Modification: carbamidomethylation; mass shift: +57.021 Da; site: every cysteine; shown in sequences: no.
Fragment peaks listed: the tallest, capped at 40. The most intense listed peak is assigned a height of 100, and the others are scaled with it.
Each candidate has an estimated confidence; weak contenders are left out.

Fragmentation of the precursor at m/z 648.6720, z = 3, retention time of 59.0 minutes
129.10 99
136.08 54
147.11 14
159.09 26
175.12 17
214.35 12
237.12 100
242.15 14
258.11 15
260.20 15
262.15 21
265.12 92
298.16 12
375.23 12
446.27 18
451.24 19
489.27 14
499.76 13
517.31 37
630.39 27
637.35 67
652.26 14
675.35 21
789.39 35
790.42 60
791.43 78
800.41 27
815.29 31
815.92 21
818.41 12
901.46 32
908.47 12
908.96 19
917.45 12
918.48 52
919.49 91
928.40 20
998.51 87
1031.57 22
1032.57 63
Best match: KWTSVSEKPTYPAFFR (fairly confident, 90%)
Modifications: none | Chemical formula: C93H134N22O24 | Error: +0.0 ppm | Protein match: Beta-galactosidase (si:dkey-224e22.2, A0A8M3AS61) | Location: 540-555 | Species: Danio rerio | Observed mass: 1942.994 Da
Labelled peaks:
129.10 99 unassigned
136.08 54 imm. Y
147.11 14 unassigned
159.09 26 imm. W
175.12 17 y1
214.35 12 unassigned
237.12 100 unassigned
242.15 14 unassigned
258.11 15 unassigned
260.20 15 unassigned
262.15 21 unassigned
265.12 92 unassigned
298.16 12 b2-17
375.23 12 unassigned
446.27 18 unassigned
451.24 19 y3-18
489.27 14 unassigned
499.76 13 y8^2
517.31 37 unassigned
630.39 27 unassigned
637.35 67 y5
652.26 14 unassigned
675.35 21 unassigned
789.39 35 unassigned
790.42 60 unassigned
791.43 78 unassigned
800.41 27 y6
815.29 31 unassigned
815.92 21 unassigned
818.41 12 b7
901.46 32 y7
908.47 12 y15^2
908.96 19 unassigned
917.45 12 unassigned
918.48 52 unassigned
919.49 91 unassigned
928.40 20 unassigned
998.51 87 y8
1031.57 22 unassigned
1032.57 63 unassigned
Probably mixed in: TYIQCIAAISR/2 at m/z 648.34, with y2 = 262.15; b2 = 265.12; y3 = 375.23; y4 = 446.27; y5 = 517.31; y6 = 630.39; y7 = 790.42; y8 = 918.48; y9 = 1031.57

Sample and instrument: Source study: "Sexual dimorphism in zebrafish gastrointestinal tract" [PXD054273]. Organism(s): Danio rerio. Protein digestion was performed with trypsin. Spectra were acquired by HCD fragmentation; the instrument was Q Exactive HF.